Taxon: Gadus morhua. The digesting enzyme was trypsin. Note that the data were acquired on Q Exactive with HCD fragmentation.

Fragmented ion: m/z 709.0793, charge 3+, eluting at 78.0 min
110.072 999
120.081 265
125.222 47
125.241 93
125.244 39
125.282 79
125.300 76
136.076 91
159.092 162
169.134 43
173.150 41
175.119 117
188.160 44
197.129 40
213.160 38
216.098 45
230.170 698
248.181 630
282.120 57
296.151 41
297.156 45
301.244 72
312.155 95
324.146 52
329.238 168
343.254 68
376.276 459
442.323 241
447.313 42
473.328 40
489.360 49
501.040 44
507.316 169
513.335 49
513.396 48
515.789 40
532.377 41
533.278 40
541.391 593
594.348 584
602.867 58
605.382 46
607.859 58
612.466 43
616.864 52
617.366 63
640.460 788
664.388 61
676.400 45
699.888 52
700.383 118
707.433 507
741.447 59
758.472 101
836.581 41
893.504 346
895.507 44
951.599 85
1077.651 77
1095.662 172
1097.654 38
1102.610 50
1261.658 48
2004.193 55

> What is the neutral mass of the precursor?
It comes to 2124.216 Da, via (m/z − 1.00728) × 3.

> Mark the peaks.
y1 at 376.276; y2 at 507.316; y3 at 594.348; y4 at 707.433; y5 at 893.504; y6 2+ at 515.789; b1 at 329.238; b2 at 442.323; b3 at 541.391; b4 at 640.460; b6 at 836.581; b7 at 951.599; b9 at 1095.662; b10 2+ at 616.864; b9-H2O at 1077.651; b10-H2O 2+ at 607.859; a1 at 301.244; a3 at 513.396; a4 at 612.466; VP-CO internal at 169.134; VP internal at 197.129; LV internal at 213.160; GSH internal at 282.120; HW-CO internal at 296.151; PVD internal at 312.155; HW internal at 324.146; immonium H at 110.072; immonium W at 159.092; tag ion at 230.170; b10 2+ 13C at 617.366

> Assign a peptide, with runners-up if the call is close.
[TMT6plex]-VLVVPVDGSHWLSMK[TMT6plex]
Confidence in the match: 99%

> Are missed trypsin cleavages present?
Missed cleavages: none.

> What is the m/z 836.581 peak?
You are looking at b6 at m/z 836.581, which corresponds to the first 6 residues (VLVVPV), charge 1+.